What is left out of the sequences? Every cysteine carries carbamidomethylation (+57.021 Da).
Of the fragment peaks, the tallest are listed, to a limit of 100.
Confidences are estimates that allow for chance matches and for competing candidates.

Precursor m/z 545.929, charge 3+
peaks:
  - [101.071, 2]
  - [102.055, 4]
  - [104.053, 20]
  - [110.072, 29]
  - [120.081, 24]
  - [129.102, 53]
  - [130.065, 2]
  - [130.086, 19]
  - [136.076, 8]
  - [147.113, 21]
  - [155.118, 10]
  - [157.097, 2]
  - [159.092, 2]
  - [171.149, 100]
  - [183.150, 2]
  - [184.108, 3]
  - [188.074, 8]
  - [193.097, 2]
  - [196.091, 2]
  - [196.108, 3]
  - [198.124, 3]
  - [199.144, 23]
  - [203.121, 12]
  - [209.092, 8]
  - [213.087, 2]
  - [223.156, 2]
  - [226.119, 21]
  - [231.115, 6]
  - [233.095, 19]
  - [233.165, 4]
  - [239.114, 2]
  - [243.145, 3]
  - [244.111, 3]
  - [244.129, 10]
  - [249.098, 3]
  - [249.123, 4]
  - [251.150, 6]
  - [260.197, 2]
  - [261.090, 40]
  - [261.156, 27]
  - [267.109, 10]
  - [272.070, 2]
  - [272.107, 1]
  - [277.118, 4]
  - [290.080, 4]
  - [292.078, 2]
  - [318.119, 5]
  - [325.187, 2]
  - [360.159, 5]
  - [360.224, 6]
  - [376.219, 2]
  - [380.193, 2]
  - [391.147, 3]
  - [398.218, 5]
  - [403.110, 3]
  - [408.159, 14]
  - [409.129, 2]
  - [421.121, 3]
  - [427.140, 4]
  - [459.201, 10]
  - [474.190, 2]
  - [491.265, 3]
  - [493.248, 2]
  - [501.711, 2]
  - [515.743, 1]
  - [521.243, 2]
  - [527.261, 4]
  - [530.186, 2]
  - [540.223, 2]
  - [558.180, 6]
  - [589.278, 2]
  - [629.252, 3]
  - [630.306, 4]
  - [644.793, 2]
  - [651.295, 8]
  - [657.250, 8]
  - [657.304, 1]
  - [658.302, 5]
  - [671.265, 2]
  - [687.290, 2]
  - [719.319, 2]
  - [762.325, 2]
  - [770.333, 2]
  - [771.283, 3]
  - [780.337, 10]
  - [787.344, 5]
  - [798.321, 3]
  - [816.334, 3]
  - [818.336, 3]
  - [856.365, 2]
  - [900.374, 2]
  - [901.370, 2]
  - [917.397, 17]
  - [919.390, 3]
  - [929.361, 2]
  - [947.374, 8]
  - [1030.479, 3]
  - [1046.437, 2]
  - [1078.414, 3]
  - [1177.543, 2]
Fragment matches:
102.06	imm E
104.05	imm M
110.07	imm H
120.08	imm F
129.10	y1-H2O
130.09	y1-NH3
147.11	y1
171.15	a2
199.14	b2
203.12	int. VM-CO
223.16	int. LH-CO
231.12	int. VM
233.10	int. ME-CO
239.11	int. HE-CO
243.15	y2-H2O
244.13	y2-NH3
249.10	int. HE-H2O
249.12	int. EF-CO
251.15	int. LH
261.09	int. ME
261.16	y2
267.11	int. HE
272.07	int. EC-H2O
277.12	int. EF
290.08	int. EC
292.08	int. CM
360.16	int. VME
360.22	y3
380.19	int. LHE
391.15	int. CMV
398.22	int. FLH
403.11	int. ECM-H2O
408.16	int. MEF
409.13	int. HEC-H2O
421.12	int. ECM
427.14	int. HEC
459.20	y7 2+
491.27	y4
493.25	b8 2+
515.74	y8 2+
521.24	int. MEFL
527.26	int. EFLH
540.22	int. LHEC
558.18	int. HECM
589.28	y9 2+
644.79	y10-H2O 2+
651.30	y5
719.32	y11 2+
762.33	y6-H2O
780.34	y6
900.37	y7-NH3
917.40	y7
1030.48	y8
1177.54	y9
Best hit: VVMEFLHECMVNK 0.99
Modifications: only the fixed ones
Monoisotopic mass: 1634.7619 Da
Bonds covered: 10 of 12

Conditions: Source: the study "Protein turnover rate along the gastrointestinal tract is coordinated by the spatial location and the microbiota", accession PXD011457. Origin (species): Mus musculus. Experimental condition: fraction: SAX fraction pH 3. Digested with trypsin. Fragmentation type: HCD.